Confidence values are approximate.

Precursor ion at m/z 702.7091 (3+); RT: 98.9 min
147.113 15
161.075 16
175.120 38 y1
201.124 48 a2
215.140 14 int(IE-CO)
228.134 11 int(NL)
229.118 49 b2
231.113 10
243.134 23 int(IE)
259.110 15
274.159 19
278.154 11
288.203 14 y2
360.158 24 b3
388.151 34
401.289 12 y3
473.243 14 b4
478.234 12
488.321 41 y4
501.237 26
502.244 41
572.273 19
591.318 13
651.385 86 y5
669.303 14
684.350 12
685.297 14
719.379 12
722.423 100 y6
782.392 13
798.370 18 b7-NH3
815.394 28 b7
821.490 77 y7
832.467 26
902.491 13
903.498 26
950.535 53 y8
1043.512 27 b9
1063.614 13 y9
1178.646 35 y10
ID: VEMLDNLLDIEVAYSLLR - 99%
Theoretical neutral mass: 2105.1078 Da
Source protein: Poly [ADP-ribose] polymerase 1 (PARP1, P09874)
Location: 762-779
Observed mass: 2105.105 Da
Order taken from the database: V1-E2, D5-L7

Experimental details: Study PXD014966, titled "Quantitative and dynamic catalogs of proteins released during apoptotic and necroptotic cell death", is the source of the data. The material is from Homo sapiens. Sample conditions: time: 1 h; method: label-free. The protease used was trypsin. Precursor fragmentation: HCD.